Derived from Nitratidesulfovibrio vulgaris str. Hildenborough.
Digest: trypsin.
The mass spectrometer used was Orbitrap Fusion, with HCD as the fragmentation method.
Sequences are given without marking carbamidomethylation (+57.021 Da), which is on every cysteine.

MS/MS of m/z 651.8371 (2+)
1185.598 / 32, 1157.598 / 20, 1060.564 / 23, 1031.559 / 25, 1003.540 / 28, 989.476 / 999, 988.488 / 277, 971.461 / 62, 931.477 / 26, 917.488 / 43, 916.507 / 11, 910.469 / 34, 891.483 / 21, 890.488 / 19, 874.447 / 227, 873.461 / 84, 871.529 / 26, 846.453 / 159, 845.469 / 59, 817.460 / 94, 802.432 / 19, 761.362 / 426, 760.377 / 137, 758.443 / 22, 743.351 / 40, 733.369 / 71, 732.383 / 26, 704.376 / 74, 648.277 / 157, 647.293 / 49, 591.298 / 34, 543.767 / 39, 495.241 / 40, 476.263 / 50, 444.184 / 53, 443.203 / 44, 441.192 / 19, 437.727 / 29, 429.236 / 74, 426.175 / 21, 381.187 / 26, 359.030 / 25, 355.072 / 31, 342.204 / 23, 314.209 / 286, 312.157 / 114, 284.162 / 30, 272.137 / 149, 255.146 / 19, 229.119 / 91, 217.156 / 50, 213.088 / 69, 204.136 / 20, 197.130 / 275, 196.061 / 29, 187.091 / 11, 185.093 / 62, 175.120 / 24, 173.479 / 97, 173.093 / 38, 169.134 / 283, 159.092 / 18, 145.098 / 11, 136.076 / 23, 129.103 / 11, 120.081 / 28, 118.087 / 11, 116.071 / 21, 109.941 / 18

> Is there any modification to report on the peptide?
Yes, the peptide is modified: deamidation on N2.

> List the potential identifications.
* RN[+0.9840]GDFGLIDPVV	98%

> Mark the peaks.
118.087 (y1); 217.156 (y2); 314.209 (y3); 429.236 (y4); 272.137 (b2); 444.184 (b4); 648.277 (b6); 761.362 (b7); 381.187 (b7^2); 874.447 (b8); 437.727 (b8^2); 989.476 (b9); 495.241 (b9^2); 543.767 (b10^2); 1185.598 (b11); 426.175 (b4-H2O); 743.351 (b7-H2O); 971.461 (b9-H2O); 733.369 (a7); 846.453 (a8); 1157.598 (a11); 169.134 (internal PV-CO); 185.093 (internal DP-CO); 197.130 (internal PV); 213.088 (internal DP); 229.119 (internal ID); 312.157 (internal DPV); 342.204 (internal LID); 120.081 (Imm-F)